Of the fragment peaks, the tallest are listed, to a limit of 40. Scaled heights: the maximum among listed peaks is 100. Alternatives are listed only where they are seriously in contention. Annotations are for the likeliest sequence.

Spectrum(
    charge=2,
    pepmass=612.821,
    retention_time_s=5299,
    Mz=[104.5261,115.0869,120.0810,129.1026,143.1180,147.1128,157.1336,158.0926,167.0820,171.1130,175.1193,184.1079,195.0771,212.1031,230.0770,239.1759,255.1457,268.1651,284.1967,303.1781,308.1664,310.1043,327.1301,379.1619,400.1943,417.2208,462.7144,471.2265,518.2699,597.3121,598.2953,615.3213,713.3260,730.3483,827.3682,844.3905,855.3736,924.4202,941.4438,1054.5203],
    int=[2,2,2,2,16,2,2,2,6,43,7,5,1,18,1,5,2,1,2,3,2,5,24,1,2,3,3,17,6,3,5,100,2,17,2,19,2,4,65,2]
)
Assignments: y1 +R = 175.12; y3 +GA = 303.18; y4 +N = 417.22; y5 +T = 518.27; y6 +P = 615.32; y6^2+ = 308.17; y7 +D = 730.35; y8 +N = 844.39; y9 +P = 941.44; y9^2+ = 471.23; y10 +I = 1054.52; b2 +VA = 171.11; b3 +I = 284.20; y1-NH3 = 158.09; y4-NH3 = 400.19; y6-H2O = 597.31; y6-NH3 = 598.30; y7-NH3 = 713.33; y8-NH3 = 827.37; y9-NH3 = 924.42; y9-NH3^2+ = 462.71; a2 = 143.12; int PN-CO = 184.11; int PN = 212.10; int ND = 230.08; int PND = 327.13
Candidates, best first: {"VAIPNDPTNGAR": "firm"}
PTMs: none; Chemical formula: C51H85N17O18; Theoretical neutral mass: 1223.6258 Da; Intensity explained: 92%; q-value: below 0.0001; Measured neutral mass: 1223.627 Da; Residues whose order the peaks leave open: V1-A2, G10-A11

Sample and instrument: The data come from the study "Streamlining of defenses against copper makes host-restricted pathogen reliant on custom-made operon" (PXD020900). organism=Bordetella bronchiseptica. Recorded for this sample: material: cells; medium: Stainer-Scholte medium. The peptides result from digestion with trypsin. These spectra were measured on Q Exactive.